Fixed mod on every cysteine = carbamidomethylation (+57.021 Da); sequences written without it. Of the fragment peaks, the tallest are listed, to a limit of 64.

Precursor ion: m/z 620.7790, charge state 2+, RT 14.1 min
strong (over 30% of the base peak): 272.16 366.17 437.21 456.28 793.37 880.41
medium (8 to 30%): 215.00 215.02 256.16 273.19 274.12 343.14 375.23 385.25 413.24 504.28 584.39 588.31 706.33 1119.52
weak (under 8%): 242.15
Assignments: 343.14 -> b3-H2O, 375.23 -> y2, 504.28 -> y3, 706.33 -> y5, 793.37 -> y6, 880.41 -> y7
Likeliest peptide: SSWSSSDEK(+72.02)R [0.75]; or something else [0.25]

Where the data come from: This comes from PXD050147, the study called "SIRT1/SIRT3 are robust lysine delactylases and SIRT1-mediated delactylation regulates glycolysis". The origin of the sample is Homo sapiens. Recorded for this sample: strain: HepG2; material: cells; health: hepatoblastoma; genotype: wild type; extract: lysine lactylation peptide enrichment (pan anti-Kla). Digest: trypsin. Instrument: Q Exactive HF, HCD.